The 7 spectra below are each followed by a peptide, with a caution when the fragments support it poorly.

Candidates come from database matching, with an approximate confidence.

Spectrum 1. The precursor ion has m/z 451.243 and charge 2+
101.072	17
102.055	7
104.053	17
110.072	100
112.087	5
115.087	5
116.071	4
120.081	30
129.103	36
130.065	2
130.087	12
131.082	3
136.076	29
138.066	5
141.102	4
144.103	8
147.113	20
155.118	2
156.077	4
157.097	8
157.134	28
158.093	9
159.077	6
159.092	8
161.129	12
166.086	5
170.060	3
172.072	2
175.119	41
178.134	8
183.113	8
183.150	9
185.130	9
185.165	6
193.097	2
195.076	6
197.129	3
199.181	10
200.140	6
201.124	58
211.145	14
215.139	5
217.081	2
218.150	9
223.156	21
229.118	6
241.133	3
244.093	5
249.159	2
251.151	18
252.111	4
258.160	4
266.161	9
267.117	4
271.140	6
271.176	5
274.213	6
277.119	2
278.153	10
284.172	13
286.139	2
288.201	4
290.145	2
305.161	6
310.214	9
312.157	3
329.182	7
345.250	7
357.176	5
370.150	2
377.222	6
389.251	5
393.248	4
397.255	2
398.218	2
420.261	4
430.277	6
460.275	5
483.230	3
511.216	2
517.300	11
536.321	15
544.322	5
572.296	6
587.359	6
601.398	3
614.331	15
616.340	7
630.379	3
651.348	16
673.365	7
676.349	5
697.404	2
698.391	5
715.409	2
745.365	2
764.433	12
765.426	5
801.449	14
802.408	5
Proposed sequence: HLDTLFR, 0.75; else DLEFIHK, 0.10
The fragments do not clearly separate these candidates.
Fragment assignments under the best match: [(110.072, "H immonium"), (112.087, "R-NH3 immonium"), (120.081, "F immonium"), (158.093, "y(1)-NH3"), (175.119, "y(1)"), (223.156, "a(2)"), (251.151, "b(2)"), (305.161, "y(2)-NH3"), (536.321, "y(4)"), (651.348, "y(5)"), (764.433, "y(6)")]

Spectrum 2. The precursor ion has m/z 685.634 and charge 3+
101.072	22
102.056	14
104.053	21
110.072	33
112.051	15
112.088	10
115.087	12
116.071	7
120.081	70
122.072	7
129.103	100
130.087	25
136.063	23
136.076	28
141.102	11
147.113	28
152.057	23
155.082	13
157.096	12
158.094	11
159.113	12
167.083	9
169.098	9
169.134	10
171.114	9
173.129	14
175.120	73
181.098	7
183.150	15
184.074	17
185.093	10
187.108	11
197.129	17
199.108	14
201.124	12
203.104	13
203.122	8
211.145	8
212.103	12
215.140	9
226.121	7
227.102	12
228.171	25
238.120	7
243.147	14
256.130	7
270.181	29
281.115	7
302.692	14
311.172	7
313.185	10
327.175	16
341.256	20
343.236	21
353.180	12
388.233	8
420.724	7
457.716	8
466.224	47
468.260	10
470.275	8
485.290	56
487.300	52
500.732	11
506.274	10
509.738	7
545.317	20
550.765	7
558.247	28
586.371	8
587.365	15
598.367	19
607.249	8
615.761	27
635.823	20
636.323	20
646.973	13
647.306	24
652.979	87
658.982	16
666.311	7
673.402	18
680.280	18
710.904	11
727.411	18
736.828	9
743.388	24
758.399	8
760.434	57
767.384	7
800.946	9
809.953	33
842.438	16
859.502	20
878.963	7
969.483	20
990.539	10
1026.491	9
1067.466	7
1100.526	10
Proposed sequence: NRRPEYDS(+79.97)DDELPGGVR, 0.99
Modifications: phosphorylation on S8; Chemical formula: C81H128N27O34P; Order not shown by the fragments: N1-E5, Y6-D7, S8-D9, G14-V16
Fragment assignments: [(102.056, "E immonium"), (112.088, "R-NH3 immonium"), (136.076, "Y immonium"), (158.094, "y(1)-NH3"), (175.120, "y(1)"), (212.103, "internal PGG"), (243.147, "y(5)++"), (311.172, "internal PGGV"), (327.175, "b(5)++"), (388.233, "y(4)"), (457.716, "b(7)-NH3++"), (466.224, "b(7)++"), (468.260, "y(5)-NH3"), (485.290, "y(5)"), (500.732, "b(8)-H3PO4++"), (558.247, "b(9)-H3PO4++"), (598.367, "y(6)"), (615.761, "b(10)-H3PO4++"), (636.323, "b(5)-NH3"), (652.979, "precursor-H3PO4+++"), (680.280, "b(11)-H3PO4++"), (727.411, "y(7)"), (736.828, "b(12)-H3PO4++"), (842.438, "y(8)"), (1026.491, "y(10)-H3PO4")]

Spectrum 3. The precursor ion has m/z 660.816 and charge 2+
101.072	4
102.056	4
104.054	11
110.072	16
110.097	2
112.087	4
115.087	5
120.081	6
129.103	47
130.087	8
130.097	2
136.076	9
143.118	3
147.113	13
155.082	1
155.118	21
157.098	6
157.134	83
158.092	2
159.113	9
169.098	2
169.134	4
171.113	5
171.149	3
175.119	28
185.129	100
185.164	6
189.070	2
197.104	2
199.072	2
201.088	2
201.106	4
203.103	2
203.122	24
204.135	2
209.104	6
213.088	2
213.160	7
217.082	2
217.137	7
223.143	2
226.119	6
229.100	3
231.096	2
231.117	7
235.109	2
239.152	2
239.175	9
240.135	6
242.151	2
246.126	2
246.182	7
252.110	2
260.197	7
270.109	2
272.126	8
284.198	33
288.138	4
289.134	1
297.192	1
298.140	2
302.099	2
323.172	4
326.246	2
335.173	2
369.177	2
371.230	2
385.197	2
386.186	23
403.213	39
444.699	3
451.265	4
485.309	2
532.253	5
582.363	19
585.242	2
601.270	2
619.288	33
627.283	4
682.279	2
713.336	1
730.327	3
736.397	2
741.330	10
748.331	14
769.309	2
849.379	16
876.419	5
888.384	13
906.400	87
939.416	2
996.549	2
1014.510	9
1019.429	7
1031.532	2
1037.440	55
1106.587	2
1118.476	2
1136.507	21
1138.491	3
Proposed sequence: AIVMGTESEPMR, 0.99
Modifications: none; Chemical formula: C54H93N15O19S2; Order not shown by the fragments: A1-I2, P10-M11
Fragment assignments: [(102.056, "E immonium"), (104.054, "M immonium"), (112.087, "R-NH3 immonium"), (157.134, "a(2)"), (158.092, "y(1)-NH3"), (175.119, "y(1)"), (185.129, "b(2)"), (185.164, "internal IV-CO"), (189.070, "internal MG"), (199.072, "internal ES-H2O"), (201.106, "internal PM-CO"), (203.103, "internal TE-CO"), (203.122, "internal VM-CO"), (213.088, "internal TE-H2O"), (213.160, "internal IV"), (217.082, "internal ES"), (229.100, "internal PM"), (231.096, "internal TE"), (231.117, "internal VM"), (284.198, "b(3)"), (288.138, "internal VMG"), (289.134, "y(2)-NH3"), (386.186, "y(3)-NH3"), (403.213, "y(3)"), (444.699, "y(8)-H2O++"), (532.253, "y(4)"), (619.288, "y(5)"), (730.327, "y(6)-H2O"), (748.331, "y(6)"), (849.379, "y(7)"), (888.384, "y(8)-H2O"), (906.400, "y(8)"), (1019.429, "y(9)-H2O"), (1037.440, "y(9)"), (1136.507, "y(10)")]

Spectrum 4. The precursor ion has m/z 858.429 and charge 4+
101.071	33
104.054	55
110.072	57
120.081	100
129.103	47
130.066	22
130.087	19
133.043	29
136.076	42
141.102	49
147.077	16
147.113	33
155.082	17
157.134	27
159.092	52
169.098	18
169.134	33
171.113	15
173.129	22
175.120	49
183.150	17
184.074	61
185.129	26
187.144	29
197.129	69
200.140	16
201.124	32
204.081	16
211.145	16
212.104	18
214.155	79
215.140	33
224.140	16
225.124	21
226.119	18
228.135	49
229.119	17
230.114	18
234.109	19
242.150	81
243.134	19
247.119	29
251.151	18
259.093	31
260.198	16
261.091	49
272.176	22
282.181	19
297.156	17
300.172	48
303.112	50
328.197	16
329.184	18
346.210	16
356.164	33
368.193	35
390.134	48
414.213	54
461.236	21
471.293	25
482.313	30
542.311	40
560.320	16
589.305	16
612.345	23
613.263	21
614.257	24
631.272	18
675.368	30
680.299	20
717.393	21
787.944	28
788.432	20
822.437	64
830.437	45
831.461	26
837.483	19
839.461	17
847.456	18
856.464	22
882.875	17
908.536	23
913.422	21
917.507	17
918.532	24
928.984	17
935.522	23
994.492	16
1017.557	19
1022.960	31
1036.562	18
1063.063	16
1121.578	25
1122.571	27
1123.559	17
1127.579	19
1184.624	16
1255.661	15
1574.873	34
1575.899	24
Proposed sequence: QLMEEMC(+57.02)AAIEANDIHPVVDKTIFTLDQAK, 0.90
Modifications: carbamidomethylation on C7; Chemical formula: C148H240N38O49S3; Order not shown by the fragments: Q1-L2, M3-E5, M6-I10, A12-I15, P17-K21, T25-L26, Q28-A29
Fragment assignments: [(101.071, "a(1)"), (104.054, "M immonium"), (110.072, "H immonium"), (120.081, "F immonium"), (129.103, "y(1)-H2O"), (130.087, "y(1)-NH3"), (133.043, "C(cam) immonium"), (147.113, "y(1)"), (200.140, "y(2)-H2O"), (201.124, "y(2)-NH3"), (214.155, "a(2)"), (224.140, "b(2)-H2O"), (225.124, "b(2)-NH3"), (242.150, "b(2)"), (303.112, "internal C(+57.02)AA"), (328.197, "y(3)-H2O"), (329.184, "y(3)-NH3"), (346.210, "y(3)"), (356.164, "b(3)-NH3"), (390.134, "internal MEE"), (461.236, "y(4)"), (613.263, "b(5)-H2O"), (614.257, "b(5)-NH3"), (631.272, "b(5)"), (675.368, "y(6)"), (787.944, "y(14)++"), (822.437, "y(7)"), (847.456, "y(15)-H2O++"), (856.464, "y(15)++"), (917.507, "y(8)-H2O"), (935.522, "y(8)"), (1036.562, "y(9)"), (1063.063, "y(19)++"), (1127.579, "y(20)++"), (1574.873, "y(14)")]

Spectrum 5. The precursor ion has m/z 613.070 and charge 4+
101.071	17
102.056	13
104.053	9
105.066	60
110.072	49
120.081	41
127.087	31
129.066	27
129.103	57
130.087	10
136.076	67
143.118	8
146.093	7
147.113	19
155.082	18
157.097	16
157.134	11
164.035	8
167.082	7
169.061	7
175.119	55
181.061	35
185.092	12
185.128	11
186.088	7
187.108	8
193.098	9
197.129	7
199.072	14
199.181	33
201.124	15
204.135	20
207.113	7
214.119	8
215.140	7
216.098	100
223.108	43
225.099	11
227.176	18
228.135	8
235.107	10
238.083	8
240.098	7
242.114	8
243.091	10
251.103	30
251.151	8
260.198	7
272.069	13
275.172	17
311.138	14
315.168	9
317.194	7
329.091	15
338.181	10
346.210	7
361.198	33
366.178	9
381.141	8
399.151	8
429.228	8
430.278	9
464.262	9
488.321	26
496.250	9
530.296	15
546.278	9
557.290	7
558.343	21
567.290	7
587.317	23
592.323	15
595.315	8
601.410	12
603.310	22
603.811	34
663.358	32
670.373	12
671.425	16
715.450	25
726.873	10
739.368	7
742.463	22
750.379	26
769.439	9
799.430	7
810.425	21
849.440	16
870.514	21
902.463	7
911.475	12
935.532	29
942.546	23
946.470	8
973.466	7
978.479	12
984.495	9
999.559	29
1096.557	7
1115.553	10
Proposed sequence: SQLGPSSGGLIHSIHEVYGPSAAGK, 0.99
Modifications: none; Chemical formula: C107H169N31O35; Order not shown by the fragments: S1-Q2, L3-I11, H12-I14, P20-S21
Fragment assignments: [(101.071, "Q immonium"), (102.056, "E immonium"), (110.072, "H immonium"), (129.103, "y(1)-H2O"), (130.087, "y(1)-NH3"), (136.076, "Y immonium"), (147.113, "y(1)"), (187.108, "y(2)-NH3"), (199.072, "b(2)-NH3"), (204.135, "y(2)"), (216.098, "b(2)"), (228.135, "internal GGL"), (242.114, "internal GPS"), (275.172, "y(3)"), (315.168, "internal SGGL"), (338.181, "internal IHS"), (346.210, "y(4)"), (366.178, "internal HEV"), (530.296, "y(6)"), (567.290, "b(17)+++"), (587.317, "y(7)"), (726.873, "y(14)++"), (750.379, "y(8)"), (849.440, "y(9)"), (978.479, "y(10)"), (1115.553, "y(11)")]

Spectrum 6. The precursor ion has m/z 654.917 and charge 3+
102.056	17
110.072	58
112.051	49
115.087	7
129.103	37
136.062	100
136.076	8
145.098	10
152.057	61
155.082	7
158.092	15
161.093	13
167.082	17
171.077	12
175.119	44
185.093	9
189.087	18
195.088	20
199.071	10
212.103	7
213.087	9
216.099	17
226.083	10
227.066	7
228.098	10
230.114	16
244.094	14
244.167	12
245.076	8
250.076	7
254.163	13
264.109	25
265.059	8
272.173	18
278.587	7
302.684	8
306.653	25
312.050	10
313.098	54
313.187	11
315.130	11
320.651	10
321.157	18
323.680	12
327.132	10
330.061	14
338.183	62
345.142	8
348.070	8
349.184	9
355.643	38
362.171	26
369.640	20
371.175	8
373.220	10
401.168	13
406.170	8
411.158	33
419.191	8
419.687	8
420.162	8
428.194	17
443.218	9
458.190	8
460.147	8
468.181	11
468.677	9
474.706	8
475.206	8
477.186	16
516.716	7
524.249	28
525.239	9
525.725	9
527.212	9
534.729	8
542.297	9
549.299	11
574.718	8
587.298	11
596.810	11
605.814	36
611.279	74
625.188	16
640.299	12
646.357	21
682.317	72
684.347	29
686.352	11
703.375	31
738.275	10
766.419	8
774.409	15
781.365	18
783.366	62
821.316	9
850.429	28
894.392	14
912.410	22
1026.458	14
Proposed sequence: HGS(+79.97)HGS(+79.97)LTNETASGEYR, 0.99
Modifications: phosphorylation on S3 and phosphorylation on S6; Chemical formula: C73H113N25O35P2; Order not shown by the fragments: H1-G2, S3-H4, S6-T8, G14-E15
Fragment assignments: [(102.056, "E immonium"), (110.072, "H immonium"), (136.076, "Y immonium"), (158.092, "y(1)-NH3"), (175.119, "y(1)"), (195.088, "b(2)"), (216.099, "internal ASG"), (250.076, "b(4)++"), (264.109, "b(3)-H3PO4"), (278.587, "b(5)++"), (313.098, "b(6)-H3PO4++"), (321.157, "y(2)-NH3"), (327.132, "internal TNE-H2O"), (338.183, "y(2)"), (345.142, "internal TNE"), (369.640, "b(7)-H3PO4++"), (401.168, "b(4)-H3PO4"), (420.162, "b(8)-H3PO4++"), (458.190, "b(5)-H3PO4"), (460.147, "b(8)-H2O++"), (477.186, "b(9)-H3PO4++"), (524.249, "y(4)"), (611.279, "y(5)"), (625.188, "b(6)-H3PO4"), (682.317, "y(6)"), (738.275, "b(7)-H3PO4"), (783.366, "y(7)"), (894.392, "y(8)-H2O"), (912.410, "y(8)"), (1026.458, "y(9)")]

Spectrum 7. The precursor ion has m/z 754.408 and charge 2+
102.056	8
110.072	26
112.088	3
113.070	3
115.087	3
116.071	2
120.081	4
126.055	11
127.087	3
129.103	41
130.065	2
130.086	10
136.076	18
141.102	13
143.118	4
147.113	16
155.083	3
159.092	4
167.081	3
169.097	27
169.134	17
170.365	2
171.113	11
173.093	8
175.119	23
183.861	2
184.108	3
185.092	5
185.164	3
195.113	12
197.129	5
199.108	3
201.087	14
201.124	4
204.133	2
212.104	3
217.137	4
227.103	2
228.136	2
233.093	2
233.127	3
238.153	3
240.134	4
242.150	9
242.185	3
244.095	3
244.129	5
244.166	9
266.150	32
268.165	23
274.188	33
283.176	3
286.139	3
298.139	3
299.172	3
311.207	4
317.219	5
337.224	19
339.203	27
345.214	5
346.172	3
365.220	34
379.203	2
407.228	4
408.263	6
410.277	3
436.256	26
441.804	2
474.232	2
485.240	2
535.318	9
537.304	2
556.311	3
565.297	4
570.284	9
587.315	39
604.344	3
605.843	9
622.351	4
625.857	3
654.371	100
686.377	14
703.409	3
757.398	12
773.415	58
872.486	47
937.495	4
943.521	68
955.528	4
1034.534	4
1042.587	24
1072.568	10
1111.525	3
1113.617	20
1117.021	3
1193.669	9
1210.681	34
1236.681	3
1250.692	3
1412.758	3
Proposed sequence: AEPPAVAVSVPSEVR, 0.99
Modifications: none; Chemical formula: C66H110N18O22; Order not shown by the fragments: A1-E2, P11-E13
Fragment assignments: [(102.056, "E immonium"), (112.088, "R-NH3 immonium"), (141.102, "internal PA-CO"), (143.118, "internal AV-CO"), (167.081, "internal PS-H2O"), (169.097, "internal PA"), (169.134, "internal VP-CO"), (171.113, "internal AV"), (173.093, "a(2)"), (175.119, "y(1)"), (185.092, "internal PS"), (195.113, "internal PP"), (197.129, "internal VP"), (199.108, "internal EP-CO"), (201.087, "b(2)"), (227.103, "internal EP"), (242.150, "internal AVA"), (266.150, "internal PPA"), (268.165, "internal PAV"), (274.188, "y(2)"), (298.139, "b(3)"), (339.203, "internal PAVA"), (365.220, "internal PPAV"), (436.256, "internal PPAVA"), (537.304, "a(6)"), (565.297, "b(6)"), (570.284, "y(5)-NH3"), (587.315, "y(5)"), (605.843, "y(12)++"), (654.371, "y(13)++"), (686.377, "y(6)"), (773.415, "y(7)"), (872.486, "y(8)"), (943.521, "y(9)"), (1042.587, "y(10)"), (1113.617, "y(11)"), (1210.681, "y(12)")]

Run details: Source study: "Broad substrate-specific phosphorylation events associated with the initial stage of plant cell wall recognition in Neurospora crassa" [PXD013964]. Species sampled: Neurospora crassa. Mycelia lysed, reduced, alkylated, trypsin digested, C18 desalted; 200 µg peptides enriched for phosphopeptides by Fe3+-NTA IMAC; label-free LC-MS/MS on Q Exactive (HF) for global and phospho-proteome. The digestion used trypsin.